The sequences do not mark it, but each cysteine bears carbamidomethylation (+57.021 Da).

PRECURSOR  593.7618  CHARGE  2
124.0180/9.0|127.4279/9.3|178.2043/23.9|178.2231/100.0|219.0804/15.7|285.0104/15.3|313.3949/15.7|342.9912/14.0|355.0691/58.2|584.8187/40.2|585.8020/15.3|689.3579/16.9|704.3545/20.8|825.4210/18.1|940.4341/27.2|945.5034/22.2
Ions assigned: y6 825.42 | y7 940.43 | a2 219.08
Candidate peptides:
1. DMDSSYAK(gg)R	90%
Explained intensity: 14% | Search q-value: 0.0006 | Protein match: Ataxin-2 (ATXN2, Q99700) | Order taken from the database: D1-M2, S4-R9

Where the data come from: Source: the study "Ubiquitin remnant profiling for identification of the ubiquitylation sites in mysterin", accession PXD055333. Sample origin: Homo sapiens. Conditions of this sample: strain: HEK293T; material: cells; genotype: mysterin RING finger mutant (H4014N) overexpression; extract: K-ε-GG ubiquitin remnant peptide enrichment. Cleaved with trypsin. Precursors were fragmented using HCD; instrument: Orbitrap Fusion Lumos.